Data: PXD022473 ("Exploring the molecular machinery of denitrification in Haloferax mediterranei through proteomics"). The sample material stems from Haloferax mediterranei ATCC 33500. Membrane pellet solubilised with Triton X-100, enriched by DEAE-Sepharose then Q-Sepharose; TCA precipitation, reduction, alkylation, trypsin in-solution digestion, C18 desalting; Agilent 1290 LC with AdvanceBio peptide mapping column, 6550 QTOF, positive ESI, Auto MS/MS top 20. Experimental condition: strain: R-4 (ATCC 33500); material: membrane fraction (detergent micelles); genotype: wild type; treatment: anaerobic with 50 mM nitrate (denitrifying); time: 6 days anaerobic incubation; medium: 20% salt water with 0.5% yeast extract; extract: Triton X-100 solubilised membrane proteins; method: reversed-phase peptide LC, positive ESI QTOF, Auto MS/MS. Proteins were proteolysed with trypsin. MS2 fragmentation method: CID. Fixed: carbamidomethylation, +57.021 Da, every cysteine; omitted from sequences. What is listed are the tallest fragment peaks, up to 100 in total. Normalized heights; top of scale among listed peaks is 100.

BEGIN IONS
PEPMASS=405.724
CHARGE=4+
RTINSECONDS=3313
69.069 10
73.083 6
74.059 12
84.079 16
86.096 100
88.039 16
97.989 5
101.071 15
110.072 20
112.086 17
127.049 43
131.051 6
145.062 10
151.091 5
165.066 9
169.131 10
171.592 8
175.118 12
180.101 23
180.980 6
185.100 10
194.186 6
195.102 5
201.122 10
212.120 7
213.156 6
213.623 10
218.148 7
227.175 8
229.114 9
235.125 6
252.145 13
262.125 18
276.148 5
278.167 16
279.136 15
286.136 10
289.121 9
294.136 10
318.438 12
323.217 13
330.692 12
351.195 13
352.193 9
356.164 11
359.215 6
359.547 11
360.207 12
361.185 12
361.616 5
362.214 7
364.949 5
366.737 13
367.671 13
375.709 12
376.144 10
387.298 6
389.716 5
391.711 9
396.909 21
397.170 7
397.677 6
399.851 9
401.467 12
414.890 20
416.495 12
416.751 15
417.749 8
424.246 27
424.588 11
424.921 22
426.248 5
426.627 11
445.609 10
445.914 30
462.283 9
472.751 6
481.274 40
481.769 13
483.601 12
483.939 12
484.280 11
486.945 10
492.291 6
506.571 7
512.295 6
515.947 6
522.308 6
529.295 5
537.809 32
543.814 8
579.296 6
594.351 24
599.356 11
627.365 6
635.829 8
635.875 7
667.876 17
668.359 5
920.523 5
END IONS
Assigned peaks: y1 = 175.118, y4 = 426.248, y4++ = 213.623, y6++ = 360.207, y7++ = 416.751, y7+++ = 278.167, y8++ = 481.274, y9++ = 537.809, y10++ = 594.351, y11++ = 667.876, b3 = 286.136, y8-NH3++ = 472.751, y9-NH3++ = 529.295, y11-CH4SO++ = 635.875, a2 = 145.062, precursor-NH3++++ = 401.467, L/I immonium = 86.096, D immonium = 88.039, H immonium = 110.072, R-NH3 immonium = 112.086
Best match: GDIM[+15.9949]LLEIHRPGPR
Probability correct: 0.99
Runners-up: nothing close
Explained intensity: 31%
Bonds covered: 8 of 13
Neutral mass: 1618.867 Da